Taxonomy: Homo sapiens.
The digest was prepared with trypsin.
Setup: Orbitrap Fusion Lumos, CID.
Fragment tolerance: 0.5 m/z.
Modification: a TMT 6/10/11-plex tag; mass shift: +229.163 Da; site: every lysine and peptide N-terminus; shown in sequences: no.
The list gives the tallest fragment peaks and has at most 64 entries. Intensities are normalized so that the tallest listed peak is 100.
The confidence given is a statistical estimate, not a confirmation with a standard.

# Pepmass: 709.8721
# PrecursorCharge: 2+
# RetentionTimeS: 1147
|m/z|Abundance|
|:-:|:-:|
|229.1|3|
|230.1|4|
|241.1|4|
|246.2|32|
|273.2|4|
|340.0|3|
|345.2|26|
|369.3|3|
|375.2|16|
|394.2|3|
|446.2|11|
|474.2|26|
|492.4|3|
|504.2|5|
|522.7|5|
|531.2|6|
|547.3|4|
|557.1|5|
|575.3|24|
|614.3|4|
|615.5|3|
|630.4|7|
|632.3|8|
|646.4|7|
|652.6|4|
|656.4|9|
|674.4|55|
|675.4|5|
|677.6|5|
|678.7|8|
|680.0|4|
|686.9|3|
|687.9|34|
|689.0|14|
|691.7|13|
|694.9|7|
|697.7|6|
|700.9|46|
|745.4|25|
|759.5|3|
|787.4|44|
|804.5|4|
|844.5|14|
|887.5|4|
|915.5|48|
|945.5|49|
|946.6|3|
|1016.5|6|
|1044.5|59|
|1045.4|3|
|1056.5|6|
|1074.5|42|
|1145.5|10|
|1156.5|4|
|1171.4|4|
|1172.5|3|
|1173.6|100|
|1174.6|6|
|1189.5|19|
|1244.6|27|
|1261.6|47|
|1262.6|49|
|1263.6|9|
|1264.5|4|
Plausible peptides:
1. DETVLQEEAR (confidence 0.99)
Modified residues: only the fixed ones | Molecular formula: C56[13C]4H100N15[15N]O23 | Error: +3.1 ppm | Bonds covered: 9 of 9 | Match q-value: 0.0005 | Organism: Homo sapiens | Precursor neutral mass: 1417.730 Da | Order taken from the database: none
Identified fragments: 229.1 (y2-NH3); 246.2 (y2); 345.2 (b1); 375.2 (y3); 446.2 (a2); 474.2 (b2); 504.2 (y4); 547.3 (a3); 575.3 (b3); 614.3 (y5-H2O); 632.3 (y5); 646.4 (a4); 656.4 (b4-H2O); 674.4 (b4); 675.4 (b4 13C); 700.9 (precursor-H2O^2); 745.4 (y6); 759.5 (a5); 787.4 (b5); 844.5 (y7); 887.5 (a6); 915.5 (b6); 945.5 (y8); 946.6 (y8 13C); 1016.5 (a7); 1044.5 (b7); 1045.4 (b7 13C); 1056.5 (y9-H2O); 1074.5 (y9); 1145.5 (a8); 1156.5 (b8-NH3); 1173.6 (b8); 1174.6 (b8 13C); 1244.6 (b9)